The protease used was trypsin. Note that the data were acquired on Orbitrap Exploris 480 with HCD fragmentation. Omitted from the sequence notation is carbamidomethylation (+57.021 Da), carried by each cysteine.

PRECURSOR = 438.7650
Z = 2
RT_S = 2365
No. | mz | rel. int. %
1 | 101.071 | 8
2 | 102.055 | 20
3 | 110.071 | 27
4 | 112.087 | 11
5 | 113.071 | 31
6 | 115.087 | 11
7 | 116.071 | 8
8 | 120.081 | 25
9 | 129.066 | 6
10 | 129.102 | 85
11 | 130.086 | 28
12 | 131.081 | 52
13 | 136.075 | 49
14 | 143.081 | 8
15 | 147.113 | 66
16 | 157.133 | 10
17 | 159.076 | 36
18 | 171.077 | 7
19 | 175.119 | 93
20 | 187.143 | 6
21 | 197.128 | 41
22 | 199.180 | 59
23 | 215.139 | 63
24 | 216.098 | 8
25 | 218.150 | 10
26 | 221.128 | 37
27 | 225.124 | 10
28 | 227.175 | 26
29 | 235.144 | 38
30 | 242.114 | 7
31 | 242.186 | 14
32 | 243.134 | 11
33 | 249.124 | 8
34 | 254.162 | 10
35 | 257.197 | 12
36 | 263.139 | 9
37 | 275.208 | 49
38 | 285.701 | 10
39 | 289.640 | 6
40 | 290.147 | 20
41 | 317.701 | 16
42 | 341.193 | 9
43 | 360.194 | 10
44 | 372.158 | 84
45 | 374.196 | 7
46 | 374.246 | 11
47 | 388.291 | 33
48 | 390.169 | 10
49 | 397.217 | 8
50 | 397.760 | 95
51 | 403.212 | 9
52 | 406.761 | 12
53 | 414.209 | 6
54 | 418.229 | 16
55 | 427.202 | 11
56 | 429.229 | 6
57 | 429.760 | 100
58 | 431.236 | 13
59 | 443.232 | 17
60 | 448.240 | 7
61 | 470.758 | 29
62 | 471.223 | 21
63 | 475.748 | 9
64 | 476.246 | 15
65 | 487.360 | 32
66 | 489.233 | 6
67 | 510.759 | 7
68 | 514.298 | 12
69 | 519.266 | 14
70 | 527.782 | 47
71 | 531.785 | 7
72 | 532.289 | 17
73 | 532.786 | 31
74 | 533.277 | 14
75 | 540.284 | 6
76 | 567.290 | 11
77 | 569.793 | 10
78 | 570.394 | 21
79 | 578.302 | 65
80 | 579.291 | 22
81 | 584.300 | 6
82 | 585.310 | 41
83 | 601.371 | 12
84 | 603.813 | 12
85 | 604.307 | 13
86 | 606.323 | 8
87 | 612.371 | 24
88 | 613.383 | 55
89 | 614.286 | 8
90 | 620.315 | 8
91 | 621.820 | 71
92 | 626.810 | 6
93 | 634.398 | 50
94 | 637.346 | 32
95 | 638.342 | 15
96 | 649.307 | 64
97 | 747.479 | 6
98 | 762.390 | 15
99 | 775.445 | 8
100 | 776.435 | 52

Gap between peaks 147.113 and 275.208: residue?
The difference is 128.095, which corresponds to lysine (K), residue mass 128.095.

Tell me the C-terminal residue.
K = lysine.

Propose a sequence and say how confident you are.
- ELM[Oxidation]VIKK (confident, 99%)

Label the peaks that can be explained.
147.113 y1, 275.208 y2, 388.291 y3, 487.360 y4, 634.398 y5, 317.701 y5²⁺, 747.479 y6, 374.246 y6²⁺, 243.134 b2, 390.169 b3, 489.233 b4, 129.102 y1-H2O, 130.086 y1-NH3, 257.197 y2-H2O, 570.394 y5-CH4SO, 285.701 y5-CH4SO²⁺, 225.124 b2-H2O, 372.158 b3-H2O, 471.223 b4-H2O, 102.055 a1, 215.139 a2, 429.760 prec-H2O²⁺, 360.194 internal-LM[Oxidation]V

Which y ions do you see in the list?
y1, y2, y3, y4, y5 and y6.